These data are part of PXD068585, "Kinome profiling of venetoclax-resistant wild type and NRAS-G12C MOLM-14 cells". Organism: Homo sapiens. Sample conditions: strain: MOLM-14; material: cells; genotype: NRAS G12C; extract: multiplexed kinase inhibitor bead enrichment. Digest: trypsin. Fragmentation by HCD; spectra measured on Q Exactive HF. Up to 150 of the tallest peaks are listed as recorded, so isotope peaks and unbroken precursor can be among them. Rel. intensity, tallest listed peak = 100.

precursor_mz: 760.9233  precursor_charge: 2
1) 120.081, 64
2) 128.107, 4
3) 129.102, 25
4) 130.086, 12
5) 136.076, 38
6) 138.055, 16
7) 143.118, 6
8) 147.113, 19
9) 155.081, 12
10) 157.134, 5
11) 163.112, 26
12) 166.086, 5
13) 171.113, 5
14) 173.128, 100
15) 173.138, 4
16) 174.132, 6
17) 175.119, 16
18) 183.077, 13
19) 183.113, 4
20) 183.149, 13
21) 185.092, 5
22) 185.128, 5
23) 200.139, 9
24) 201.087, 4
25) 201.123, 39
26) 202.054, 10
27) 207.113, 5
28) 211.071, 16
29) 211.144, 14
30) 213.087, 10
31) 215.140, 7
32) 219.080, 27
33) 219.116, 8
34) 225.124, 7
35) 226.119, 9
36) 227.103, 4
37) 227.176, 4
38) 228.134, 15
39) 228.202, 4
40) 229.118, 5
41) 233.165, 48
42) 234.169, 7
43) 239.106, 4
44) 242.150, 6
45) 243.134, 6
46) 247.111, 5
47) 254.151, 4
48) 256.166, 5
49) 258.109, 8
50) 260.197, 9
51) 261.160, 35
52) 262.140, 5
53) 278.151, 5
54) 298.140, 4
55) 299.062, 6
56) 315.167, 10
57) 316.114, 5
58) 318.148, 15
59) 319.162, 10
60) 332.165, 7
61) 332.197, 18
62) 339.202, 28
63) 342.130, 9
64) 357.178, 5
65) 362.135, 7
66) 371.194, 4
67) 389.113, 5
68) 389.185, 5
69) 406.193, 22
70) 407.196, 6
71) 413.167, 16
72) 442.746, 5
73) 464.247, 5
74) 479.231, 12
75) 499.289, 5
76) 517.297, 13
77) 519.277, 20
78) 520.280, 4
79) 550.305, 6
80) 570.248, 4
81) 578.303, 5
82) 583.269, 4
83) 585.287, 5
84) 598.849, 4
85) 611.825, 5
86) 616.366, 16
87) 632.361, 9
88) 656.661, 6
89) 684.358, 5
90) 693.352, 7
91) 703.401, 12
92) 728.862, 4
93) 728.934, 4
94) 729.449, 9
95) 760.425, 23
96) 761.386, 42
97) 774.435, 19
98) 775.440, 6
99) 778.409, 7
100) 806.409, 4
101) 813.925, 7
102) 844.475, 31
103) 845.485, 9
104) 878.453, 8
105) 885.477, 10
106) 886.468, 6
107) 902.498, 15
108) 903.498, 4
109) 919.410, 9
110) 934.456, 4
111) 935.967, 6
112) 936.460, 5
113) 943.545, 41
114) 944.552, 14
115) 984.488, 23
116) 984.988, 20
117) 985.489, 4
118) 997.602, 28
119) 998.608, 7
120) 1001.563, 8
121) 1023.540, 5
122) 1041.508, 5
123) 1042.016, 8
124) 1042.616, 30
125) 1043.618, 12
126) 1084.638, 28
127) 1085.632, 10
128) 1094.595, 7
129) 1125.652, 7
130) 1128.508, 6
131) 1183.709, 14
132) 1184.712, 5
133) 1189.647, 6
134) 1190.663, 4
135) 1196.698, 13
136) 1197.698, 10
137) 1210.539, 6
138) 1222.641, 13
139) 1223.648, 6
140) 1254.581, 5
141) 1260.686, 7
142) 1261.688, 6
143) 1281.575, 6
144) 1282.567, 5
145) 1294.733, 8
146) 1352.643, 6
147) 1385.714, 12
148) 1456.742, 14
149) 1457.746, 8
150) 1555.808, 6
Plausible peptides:
* FLAM(ox)VVDIVQELK 0.99
Mods: oxidation on M4; Monoisotopic mass: 1519.8320 Da; Precursor error: +0.0 ppm; Backbone bonds with an ion: 10 of 12; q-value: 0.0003; Protein match: Pyridoxal kinase (PDXK, O00764); Measured neutral mass: 1519.832 Da; Peptide ends: one end was not made by the enzyme
What each peak is: 120.081 (F immonium), 129.102 (y1-H2O+), 130.086 (y1-NH3+), 147.113 (y1+), 233.165 (a2+), 234.169 (a2+ iso1), 260.197 (y2+), 261.160 (b2+), 318.148 (AM(ox)V internal), 332.165 (LAM(ox) internal), 332.197 (b3+), 357.178 (VQE internal), 371.194 (QEL internal), 479.231 (b4+), 499.289 (y4-H2O+), 517.297 (y4+), 550.305 (a5+), 578.303 (b5+), 616.366 (y5+), 729.449 (y6+), 844.475 (y7+), 845.485 (y7+ iso1), 943.545 (y8+), 944.552 (y8+ iso1), 1042.616 (y9+), 1043.618 (y9+ iso1), 1125.652 (y10-CH4SO+), 1189.647 (y10+), 1260.686 (y11+), 1261.688 (y11+ iso1)